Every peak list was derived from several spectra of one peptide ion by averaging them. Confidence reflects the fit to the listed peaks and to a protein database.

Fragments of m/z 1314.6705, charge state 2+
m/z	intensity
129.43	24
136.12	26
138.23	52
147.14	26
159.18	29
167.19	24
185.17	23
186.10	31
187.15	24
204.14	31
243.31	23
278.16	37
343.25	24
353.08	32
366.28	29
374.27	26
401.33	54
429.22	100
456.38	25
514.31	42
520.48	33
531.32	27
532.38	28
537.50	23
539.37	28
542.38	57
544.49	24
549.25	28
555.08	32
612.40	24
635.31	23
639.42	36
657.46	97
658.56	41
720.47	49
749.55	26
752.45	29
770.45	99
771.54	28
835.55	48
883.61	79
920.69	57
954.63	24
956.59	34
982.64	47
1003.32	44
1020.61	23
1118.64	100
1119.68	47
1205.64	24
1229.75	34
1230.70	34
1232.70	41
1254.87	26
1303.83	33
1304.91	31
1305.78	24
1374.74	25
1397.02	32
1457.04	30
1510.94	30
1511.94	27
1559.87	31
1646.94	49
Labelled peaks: 147.14 = y1; 278.16 = y2; 401.33 = a4; 429.22 = b4; 520.48 = y4; 542.38 = b5; 639.42 = b6-H2O; 657.46 = b6; 658.56 = b6 M+1; 720.47 = y6; 752.45 = b7-H2O; 770.45 = b7; 771.54 = b7 M+1; 835.55 = y7; 883.61 = b8; 954.63 = a9; 982.64 = b9; 1118.64 = y10; 1119.68 = y10 M+1; 1232.70 = y11; 1254.87 = b12; 1303.83 = y12; 1304.91 = y12 M+1; 1374.74 = y13; 1510.94 = b15; 1511.94 = b15 M+1; 1559.87 = y15; 1646.94 = y16
Proposed peptide: SFGHIDILVSNAAANPSVDSILEMK
Confidence: 99%
Modified residues: none; Elemental formula: C115H186N30O38S; Calculated mass: 2627.3265 Da; Intensity explained: 55%

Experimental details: The sample derives from Zea mays. Fragmentation by HCD. MS2 resolution: low (0.5 m/z tolerance).